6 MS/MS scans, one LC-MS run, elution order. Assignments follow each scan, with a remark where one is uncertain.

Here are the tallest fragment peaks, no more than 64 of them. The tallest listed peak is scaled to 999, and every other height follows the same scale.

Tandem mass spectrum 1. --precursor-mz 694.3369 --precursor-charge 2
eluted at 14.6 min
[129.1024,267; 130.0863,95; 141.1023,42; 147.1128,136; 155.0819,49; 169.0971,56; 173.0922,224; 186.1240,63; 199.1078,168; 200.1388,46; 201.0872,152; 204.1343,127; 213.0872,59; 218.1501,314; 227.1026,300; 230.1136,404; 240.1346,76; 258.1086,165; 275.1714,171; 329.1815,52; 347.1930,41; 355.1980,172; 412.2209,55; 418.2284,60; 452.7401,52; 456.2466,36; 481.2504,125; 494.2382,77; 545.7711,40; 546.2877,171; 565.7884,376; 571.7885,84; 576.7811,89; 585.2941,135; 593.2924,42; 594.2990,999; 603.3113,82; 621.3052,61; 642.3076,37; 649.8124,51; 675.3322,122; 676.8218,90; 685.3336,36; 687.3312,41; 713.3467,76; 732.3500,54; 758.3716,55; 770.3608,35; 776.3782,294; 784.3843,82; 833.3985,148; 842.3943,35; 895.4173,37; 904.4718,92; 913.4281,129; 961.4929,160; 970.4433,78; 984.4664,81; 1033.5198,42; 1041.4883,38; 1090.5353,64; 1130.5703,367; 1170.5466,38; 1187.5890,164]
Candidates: no confident match

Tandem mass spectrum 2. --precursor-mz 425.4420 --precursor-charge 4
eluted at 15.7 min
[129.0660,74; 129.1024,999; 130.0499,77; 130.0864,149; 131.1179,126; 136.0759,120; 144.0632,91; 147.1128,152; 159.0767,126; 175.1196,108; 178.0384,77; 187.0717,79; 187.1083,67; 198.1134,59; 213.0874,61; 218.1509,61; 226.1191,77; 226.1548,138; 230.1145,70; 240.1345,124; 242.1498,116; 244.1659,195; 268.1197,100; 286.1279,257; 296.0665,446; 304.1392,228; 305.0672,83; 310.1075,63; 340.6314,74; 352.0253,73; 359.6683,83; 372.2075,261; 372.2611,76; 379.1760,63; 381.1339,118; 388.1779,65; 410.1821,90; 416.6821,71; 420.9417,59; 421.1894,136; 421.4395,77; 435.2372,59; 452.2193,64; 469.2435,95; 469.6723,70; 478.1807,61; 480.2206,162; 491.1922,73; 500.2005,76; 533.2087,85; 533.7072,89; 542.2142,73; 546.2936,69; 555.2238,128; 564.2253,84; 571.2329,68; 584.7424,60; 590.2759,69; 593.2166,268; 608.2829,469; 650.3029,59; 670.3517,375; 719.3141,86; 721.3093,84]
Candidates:
#1 DKKAEGAATEEEGTPK, carrying a calcium ion in place of two protons (+37.947 Da) at an undetermined site | about even, 40%
Marked peaks:
129.1024: y1-H2O
130.0864: y1-NH3
147.1128: y1
226.1191: b2-H2O
226.1548: y2-H2O
244.1659: y2
340.6314: y6-H2O²⁺
420.9417: p-H2O⁴⁺
421.1894: p-NH3⁴⁺
421.4395: p-NH3⁴⁺ isotope
491.1922: y9-H2O²⁺
500.2005: y9²⁺
555.2238: y11-H2O²⁺
564.2253: y11²⁺
584.7424: b11²⁺
719.3141: y14-H2O²⁺

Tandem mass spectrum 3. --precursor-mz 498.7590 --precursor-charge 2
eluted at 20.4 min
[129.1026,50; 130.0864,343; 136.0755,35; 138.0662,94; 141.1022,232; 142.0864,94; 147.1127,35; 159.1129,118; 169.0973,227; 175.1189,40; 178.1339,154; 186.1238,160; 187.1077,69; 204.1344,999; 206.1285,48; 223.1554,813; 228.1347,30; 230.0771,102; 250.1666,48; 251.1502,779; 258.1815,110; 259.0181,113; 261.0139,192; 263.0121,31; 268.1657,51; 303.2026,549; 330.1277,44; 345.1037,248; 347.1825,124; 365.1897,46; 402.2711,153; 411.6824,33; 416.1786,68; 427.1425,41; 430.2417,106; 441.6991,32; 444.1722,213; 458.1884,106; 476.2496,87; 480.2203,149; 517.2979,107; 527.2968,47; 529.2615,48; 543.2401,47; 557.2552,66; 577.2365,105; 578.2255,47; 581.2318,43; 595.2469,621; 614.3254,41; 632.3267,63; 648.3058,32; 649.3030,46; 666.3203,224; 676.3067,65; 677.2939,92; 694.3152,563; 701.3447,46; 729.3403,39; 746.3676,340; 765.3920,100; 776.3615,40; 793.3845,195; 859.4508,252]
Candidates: unidentified

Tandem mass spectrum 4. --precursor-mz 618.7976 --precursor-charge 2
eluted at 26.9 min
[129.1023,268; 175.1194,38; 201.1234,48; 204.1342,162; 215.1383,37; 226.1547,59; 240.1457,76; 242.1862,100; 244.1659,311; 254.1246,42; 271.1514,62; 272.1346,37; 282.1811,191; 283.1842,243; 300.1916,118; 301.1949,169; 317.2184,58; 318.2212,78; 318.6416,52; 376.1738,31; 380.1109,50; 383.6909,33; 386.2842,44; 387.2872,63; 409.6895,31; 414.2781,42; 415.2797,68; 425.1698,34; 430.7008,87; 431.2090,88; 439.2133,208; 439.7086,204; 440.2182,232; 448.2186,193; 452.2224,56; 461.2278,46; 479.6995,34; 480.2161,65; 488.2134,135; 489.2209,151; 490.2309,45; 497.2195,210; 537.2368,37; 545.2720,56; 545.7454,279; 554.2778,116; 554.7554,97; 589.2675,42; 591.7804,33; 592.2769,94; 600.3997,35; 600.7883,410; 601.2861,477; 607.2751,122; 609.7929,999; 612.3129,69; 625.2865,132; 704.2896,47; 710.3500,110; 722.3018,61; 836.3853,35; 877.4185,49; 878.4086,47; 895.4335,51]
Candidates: none found

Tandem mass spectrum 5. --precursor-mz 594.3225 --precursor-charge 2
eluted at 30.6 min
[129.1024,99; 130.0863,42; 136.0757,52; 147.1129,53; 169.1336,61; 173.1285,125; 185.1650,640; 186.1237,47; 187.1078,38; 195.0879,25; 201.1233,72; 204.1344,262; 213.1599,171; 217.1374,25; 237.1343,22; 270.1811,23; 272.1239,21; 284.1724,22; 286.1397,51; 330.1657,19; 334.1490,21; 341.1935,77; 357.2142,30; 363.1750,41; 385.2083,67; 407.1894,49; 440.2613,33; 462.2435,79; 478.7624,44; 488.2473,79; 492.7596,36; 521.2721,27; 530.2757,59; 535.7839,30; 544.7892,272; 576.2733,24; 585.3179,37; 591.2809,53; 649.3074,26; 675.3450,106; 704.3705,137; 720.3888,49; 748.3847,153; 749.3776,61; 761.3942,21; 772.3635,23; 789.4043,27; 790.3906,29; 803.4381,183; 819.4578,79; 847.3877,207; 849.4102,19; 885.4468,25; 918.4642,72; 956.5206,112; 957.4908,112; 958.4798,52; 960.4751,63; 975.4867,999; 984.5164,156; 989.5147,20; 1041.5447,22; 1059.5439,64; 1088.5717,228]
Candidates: no confident match

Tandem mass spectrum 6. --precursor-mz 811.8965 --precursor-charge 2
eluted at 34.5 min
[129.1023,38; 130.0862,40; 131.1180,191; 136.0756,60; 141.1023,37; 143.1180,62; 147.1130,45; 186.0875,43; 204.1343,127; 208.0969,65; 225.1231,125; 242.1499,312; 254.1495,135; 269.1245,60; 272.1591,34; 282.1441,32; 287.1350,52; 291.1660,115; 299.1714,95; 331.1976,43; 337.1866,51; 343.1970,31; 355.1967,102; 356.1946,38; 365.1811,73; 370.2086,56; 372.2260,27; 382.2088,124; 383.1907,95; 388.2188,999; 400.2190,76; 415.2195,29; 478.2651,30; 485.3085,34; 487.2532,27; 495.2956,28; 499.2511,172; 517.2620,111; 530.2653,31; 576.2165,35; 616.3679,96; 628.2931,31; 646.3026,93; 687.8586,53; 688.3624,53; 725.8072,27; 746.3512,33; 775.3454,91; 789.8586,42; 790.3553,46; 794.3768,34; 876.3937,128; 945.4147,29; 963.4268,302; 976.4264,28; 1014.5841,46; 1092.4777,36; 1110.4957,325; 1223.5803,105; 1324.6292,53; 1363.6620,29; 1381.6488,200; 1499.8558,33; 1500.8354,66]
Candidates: unidentified

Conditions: The sample was sourced from Homo sapiens. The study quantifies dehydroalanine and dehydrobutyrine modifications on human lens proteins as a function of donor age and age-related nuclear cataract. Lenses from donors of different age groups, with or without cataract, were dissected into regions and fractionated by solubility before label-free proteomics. Sample conditions: material: lens fiber cells; extract: urea-insoluble fraction. Protein cleavage by trypsin. Acquisition: HCD on Q Exactive.